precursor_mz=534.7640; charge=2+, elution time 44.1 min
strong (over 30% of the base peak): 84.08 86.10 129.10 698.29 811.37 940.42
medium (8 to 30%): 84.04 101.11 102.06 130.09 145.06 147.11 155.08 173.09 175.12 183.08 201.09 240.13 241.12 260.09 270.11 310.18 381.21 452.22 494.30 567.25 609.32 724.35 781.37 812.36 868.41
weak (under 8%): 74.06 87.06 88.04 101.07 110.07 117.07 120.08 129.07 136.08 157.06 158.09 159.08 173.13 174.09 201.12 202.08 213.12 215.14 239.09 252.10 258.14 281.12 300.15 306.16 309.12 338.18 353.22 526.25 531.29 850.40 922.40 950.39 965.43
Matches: {"KEIMDNYR": "90%"}
Modified residues: none
Molecular formula: C45H73N13O15S
Monoisotopic mass: 1067.5070 Da
Mass error: +6.0 ppm
Backbone bonds with an ion: 7 of 7
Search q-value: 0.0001
Stretches of unproven order: none
Annotated peaks: 175.12 y1, 338.18 y2, 452.22 y3, 567.25 y4, 698.29 y5, 811.37 y6, 940.42 y7, 258.14 b2, 158.09 y1-NH3, 922.40 y7-H2O, 240.13 b2-H2O, 241.12 b2-NH3, 353.22 b3-H2O, 101.11 a1, 526.25 parent-NH3++, 84.04 imm E-H2O, 84.08 imm K-NH3, 86.10 imm L/I, 87.06 imm N, 88.04 imm D, 102.06 imm E, 136.08 imm Y

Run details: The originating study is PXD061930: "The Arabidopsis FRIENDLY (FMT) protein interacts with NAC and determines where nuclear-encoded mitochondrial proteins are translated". The sample was prepared from Arabidopsis thaliana. The sample: material: seedlings; time: 8 days growth, 6 h biotin labelling; medium: liquid medium; extract: streptavidin-purified biotinylated proteins, on-bead trypsin digest. The peptides result from digestion with trypsin. Spectra were acquired on Q Exactive Plus.